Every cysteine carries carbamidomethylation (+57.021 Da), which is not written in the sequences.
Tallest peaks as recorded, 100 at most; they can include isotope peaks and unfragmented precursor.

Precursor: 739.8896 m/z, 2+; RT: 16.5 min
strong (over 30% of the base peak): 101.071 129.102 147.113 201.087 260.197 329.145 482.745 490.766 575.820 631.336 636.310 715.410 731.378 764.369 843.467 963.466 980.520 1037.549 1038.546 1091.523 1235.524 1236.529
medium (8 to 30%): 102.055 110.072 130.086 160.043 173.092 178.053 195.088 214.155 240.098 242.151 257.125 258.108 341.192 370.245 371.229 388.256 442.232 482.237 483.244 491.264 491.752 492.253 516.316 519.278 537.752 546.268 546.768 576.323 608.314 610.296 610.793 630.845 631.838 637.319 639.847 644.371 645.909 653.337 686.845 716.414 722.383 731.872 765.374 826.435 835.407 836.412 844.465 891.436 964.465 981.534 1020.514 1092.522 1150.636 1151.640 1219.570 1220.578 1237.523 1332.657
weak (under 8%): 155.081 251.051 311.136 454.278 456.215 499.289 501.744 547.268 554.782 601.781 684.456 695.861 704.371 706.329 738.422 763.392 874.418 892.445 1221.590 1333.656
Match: AEQLGHQAQQQIK, almost certain, 99%
Modifications: none; Chemical formula: C62H103N21O21; Mass error: +0.6 ppm; Residues the ladder does not order: none
Explained peaks:
mz,ion
147.113,y1
260.197,y2
388.256,y3
516.316,y4
644.371,y5
715.410,y6
843.467,y7
980.520,y8
490.766,y8²⁺
1037.549,y9
519.278,y9²⁺
1150.636,y10
575.820,y10²⁺
639.847,y11²⁺
704.371,y12²⁺
201.087,b2
329.145,b3
442.232,b4
636.310,b6
764.369,b7
835.407,b8
963.466,b9
482.237,b9²⁺
1091.523,b10
546.268,b10²⁺
1219.570,b11
610.296,b11²⁺
1332.657,b12
129.102,y1-H2O
130.086,y1-NH3
370.245,y3-H2O
371.229,y3-NH3
499.289,y4-NH3
826.435,y7-NH3
1020.514,y9-NH3
631.336,y11-NH3²⁺
695.861,y12-NH3²⁺
311.136,b3-H2O
537.752,b10-NH3²⁺
601.781,b11-NH3²⁺
173.092,a2
608.314,a6
731.378,prec-NH3²⁺
195.088,internal-GH
214.155,internal-QL-CO
240.098,internal-EQ-H2O
242.151,internal-QL
257.125,internal-QQ
258.108,internal-EQ
101.071,imm. Q
102.055,imm. E
110.072,imm. H
491.264,y8²⁺ M+1
546.768,b10²⁺ M+1
547.268,b10²⁺ M+2
576.323,y10²⁺ M+1
610.793,b11²⁺ M+1
631.838,y11-NH3²⁺ M+1
637.319,b6 M+1
716.414,y6 M+1
765.374,b7 M+1
836.412,b8 M+1
844.465,y7 M+1
964.465,b9 M+1
1038.546,y9 M+1
1092.522,b10 M+1
1151.640,y10 M+1
1220.578,b11 M+1
1221.590,b11 M+2
1333.656,b12 M+1

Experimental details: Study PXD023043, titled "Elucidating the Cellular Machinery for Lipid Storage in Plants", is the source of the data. Sampled organism(s): Nicotiana benthamiana. Sample details: material: leaf GFP affinity capture eluate; extract: GFP-Trap pull-down, in-gel trypsin digest. Enzyme used for proteolysis: trypsin. These spectra were measured on Q Exactive.